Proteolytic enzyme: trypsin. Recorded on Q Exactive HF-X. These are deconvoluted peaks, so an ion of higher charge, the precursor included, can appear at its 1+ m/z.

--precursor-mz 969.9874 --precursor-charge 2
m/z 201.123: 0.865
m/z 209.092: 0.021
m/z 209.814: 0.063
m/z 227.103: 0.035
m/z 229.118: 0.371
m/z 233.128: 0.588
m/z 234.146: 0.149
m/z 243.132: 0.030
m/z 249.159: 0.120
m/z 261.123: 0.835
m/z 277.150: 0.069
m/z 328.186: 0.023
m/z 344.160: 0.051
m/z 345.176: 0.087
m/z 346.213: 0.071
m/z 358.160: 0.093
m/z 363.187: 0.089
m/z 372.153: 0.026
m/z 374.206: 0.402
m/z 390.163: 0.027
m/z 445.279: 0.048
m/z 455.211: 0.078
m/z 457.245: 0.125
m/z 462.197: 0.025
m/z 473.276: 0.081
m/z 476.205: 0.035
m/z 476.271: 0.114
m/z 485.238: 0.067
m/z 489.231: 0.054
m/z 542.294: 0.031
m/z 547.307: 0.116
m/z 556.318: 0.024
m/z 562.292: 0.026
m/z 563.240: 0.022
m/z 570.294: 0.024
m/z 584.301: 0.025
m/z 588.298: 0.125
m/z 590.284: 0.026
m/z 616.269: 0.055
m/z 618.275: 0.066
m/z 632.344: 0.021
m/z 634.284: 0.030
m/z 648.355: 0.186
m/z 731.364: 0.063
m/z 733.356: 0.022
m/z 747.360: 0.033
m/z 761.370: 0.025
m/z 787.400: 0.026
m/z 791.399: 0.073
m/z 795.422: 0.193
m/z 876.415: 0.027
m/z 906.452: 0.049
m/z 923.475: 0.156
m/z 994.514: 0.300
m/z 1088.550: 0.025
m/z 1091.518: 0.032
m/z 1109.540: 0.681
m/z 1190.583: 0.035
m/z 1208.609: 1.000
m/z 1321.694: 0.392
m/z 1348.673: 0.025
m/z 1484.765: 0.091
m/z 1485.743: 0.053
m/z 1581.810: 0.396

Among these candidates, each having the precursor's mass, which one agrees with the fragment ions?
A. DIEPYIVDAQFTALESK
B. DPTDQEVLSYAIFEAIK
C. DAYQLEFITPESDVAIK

Option: A; peptide: DIEPYIVDAQFTALESK.

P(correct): 0.99
Fragment assignments: y2 at 234.146; y3 at 363.187; y4 at 476.271; y5 at 547.307; y6 at 648.355; y7 at 795.422; y8 at 923.475; y9 at 994.514; y10 at 1109.540; y11 at 1208.609; y12 at 1321.694; y13 at 1484.765; y14 at 1581.810; b2 at 229.118; b3 at 358.160; b4 at 455.211; b5 at 618.275; b6 at 731.364; y3-H2O at 345.176; y8-NH3 at 906.452; a2 at 201.123; a5 at 590.284; int. EP-H2O at 209.092; int. EP at 227.103; int. PY-CO at 233.128; int. IE at 243.132; int. PY at 261.123; int. IVD at 328.186; int. EPY-H2O at 372.153; int. PYI at 374.206; int. EPY at 390.163; int. DAQF at 462.197; int. PYIV at 473.276; int. PYIVD at 588.298